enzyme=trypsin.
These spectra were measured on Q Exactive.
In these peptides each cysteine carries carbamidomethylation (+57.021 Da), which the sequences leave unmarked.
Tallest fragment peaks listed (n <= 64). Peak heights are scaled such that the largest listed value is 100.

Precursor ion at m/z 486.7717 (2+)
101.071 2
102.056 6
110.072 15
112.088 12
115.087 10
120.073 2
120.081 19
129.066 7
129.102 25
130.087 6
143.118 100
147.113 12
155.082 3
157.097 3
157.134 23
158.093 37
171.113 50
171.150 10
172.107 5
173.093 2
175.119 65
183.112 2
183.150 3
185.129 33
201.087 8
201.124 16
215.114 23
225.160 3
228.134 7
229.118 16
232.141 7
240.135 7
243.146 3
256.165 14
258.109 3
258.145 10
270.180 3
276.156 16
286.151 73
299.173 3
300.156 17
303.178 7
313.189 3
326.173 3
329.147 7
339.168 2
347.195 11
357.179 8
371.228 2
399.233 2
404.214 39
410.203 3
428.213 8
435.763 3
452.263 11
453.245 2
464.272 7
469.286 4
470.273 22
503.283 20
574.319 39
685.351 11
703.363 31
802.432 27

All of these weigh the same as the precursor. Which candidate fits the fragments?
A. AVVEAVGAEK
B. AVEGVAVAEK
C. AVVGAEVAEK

Best fit: A
Series b and y, matched ions: 10 for A, 7 for B and 7 for C.

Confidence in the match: 99%
Fragment matches:
  147.11 y1
  276.16 y2
  347.20 y3
  404.21 y4
  503.28 y5
  574.32 y6
  703.36 y7
  802.43 y8
  171.11 b2
  270.18 b3
  129.10 y1-H2O
  130.09 y1-NH3
  258.15 y2-H2O
  685.35 y7-H2O
  143.12 a2
  228.13 int. AVG
  258.11 int. GAE
  299.17 int. AVGA
  300.16 int. VEA
  357.18 int. EAVG
  102.06 immonium E